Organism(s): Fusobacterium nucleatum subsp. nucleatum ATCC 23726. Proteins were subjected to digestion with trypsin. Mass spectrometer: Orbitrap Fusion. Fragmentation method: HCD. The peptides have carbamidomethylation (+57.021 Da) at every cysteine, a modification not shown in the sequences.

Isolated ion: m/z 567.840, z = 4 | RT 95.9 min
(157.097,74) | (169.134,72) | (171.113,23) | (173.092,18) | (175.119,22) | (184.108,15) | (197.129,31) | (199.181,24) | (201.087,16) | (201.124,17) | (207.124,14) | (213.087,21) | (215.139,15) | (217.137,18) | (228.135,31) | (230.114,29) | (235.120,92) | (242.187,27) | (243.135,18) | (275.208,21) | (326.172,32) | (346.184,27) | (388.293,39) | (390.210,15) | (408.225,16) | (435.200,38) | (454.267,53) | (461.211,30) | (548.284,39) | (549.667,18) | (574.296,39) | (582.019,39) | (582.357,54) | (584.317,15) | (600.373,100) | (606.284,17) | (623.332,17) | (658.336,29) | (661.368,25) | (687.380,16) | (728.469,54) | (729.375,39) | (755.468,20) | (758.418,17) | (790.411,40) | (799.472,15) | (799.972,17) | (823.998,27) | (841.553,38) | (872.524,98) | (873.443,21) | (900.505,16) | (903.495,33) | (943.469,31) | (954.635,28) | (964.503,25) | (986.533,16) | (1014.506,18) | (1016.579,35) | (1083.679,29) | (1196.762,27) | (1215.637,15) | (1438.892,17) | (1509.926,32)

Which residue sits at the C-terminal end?
Lysine, symbol K.

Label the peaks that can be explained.
* 275.208 = y2 +KK
* 388.293 = y3 +L
* 600.373 = y5 +PD
* 728.469 = y6 +K
* 841.553 = y7 +I
* 954.635 = y8 +L
* 1083.679 = y9 +E
* 1196.762 = y10 +L
* 1438.892 = y12 +EI
* 1509.926 = y13 +A
* 755.468 = y13 2+
* 823.998 = y14 2+ +H
* 549.667 = y14 3+
* 872.524 = y15 2+ +P
* 582.019 = y15 3+
* 157.097 = b2 +VG
* 228.135 = b3 +A
* 582.357 = y5-H2O
* 408.225 = b5-H2O
* 230.114 = internal GAT
* 326.172 = internal PDL
* 435.200 = internal PHAE
* 454.267 = internal IKPD
* 548.284 = internal PHAEI
* 661.368 = internal PHAEIL

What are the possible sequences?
{"VGATPVPHAEILELIKPDLKK": "99%"}

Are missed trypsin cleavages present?
After K20; 1 in total.

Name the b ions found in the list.
b2 and b3.

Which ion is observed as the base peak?
m/z 600.373 is y5: the last 5 residues (PDLKK), charge 1+.

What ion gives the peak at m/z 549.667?
m/z 549.667 = y14 3+; the last 14 residues (HAEILELIKPDLKK), charge 3+.